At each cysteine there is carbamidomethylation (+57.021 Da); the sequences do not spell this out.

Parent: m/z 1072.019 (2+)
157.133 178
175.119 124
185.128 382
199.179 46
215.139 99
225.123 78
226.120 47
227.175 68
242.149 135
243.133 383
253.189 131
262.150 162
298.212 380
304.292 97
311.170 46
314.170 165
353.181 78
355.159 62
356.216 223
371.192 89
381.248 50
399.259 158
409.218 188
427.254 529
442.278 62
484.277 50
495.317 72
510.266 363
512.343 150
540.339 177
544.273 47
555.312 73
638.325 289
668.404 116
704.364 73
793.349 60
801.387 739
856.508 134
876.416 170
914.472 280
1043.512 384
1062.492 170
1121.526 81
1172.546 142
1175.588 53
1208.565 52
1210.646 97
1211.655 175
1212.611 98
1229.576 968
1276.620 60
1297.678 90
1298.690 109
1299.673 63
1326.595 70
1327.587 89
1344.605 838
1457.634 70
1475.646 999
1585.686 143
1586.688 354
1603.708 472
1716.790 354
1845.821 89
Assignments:
175.119 y1 +R
262.150 y2 +S
409.218 y3 +F
510.266 y4 +T
638.325 y5 +Q
801.387 y6 +Y
1043.512 y8 +EI
1172.546 y9 +E
1344.605 y11 +DG
1475.646 y12 +M
1603.708 y13 +Q
1716.790 y14 +L
1845.821 y15 +E
185.128 b2 +AL
298.212 b3 +L
427.254 b4 +E
540.339 b5 +L
668.404 b6 +Q
914.472 b8 +MD
1229.576 b11 +GEE
1326.595 y11-H2O
1327.587 y11-NH3
1457.634 y12-H2O
1585.686 y13-H2O
1586.688 y13-NH3
793.349 y13-H2O++
157.133 a2
399.259 a4
512.343 a5
199.179 int. LL-CO
215.139 int. LE-CO
225.123 int. LE-H2O
227.175 int. LL
242.149 int. LQ
243.133 int. LE
353.181 int. ELQ-H2O
356.216 int. LLE
371.192 int. ELQ
484.277 int. LELQ
Top hit: ALLELQMDGEEIYQTFSR (near certain)
Mods: none | Formula: C94H147N23O32S | Calculated monoisotopic mass: 2142.0303 Da | Backbone bonds with an ion: 16 of 17 | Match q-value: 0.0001 | From protein: Putative translation elongation factor 2 family protein (TGGT1_205470, A0A125YJ59) | Protein's organism: Toxoplasma gondii

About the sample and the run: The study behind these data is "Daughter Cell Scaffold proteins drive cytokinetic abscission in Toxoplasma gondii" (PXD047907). The sample was sourced from Toxoplasma gondii GT1. The sample: material: tachyzoites. Cleaved with trypsin. Acquisition instrument: Q Exactive.